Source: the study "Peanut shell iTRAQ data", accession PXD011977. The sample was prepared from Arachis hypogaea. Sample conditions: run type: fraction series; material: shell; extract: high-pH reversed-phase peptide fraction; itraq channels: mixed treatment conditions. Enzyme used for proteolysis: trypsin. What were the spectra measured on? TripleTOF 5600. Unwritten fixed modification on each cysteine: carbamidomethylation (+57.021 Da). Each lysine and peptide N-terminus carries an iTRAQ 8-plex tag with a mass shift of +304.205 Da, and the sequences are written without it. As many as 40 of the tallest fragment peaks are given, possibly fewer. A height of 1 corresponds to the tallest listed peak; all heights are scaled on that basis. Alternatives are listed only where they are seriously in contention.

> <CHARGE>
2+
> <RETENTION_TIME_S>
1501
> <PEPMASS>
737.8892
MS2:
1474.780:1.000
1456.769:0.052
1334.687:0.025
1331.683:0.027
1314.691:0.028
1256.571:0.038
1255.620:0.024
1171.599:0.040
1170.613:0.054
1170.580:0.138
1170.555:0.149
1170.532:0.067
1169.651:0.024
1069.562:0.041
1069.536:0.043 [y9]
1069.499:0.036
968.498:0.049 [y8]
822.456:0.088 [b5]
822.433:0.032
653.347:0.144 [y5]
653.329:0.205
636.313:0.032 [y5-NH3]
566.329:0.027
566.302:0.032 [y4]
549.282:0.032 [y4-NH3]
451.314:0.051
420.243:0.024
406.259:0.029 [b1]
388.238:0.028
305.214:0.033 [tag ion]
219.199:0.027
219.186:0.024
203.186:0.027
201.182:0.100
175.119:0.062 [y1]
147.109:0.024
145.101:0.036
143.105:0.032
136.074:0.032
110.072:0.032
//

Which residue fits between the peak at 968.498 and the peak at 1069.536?
The gap amounts to 101.038; the matching residue is threonine (T) at residue mass 101.048.

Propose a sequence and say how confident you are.
1. TTSIDSPFFR: near certain, 99%

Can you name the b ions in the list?
b1 and b5.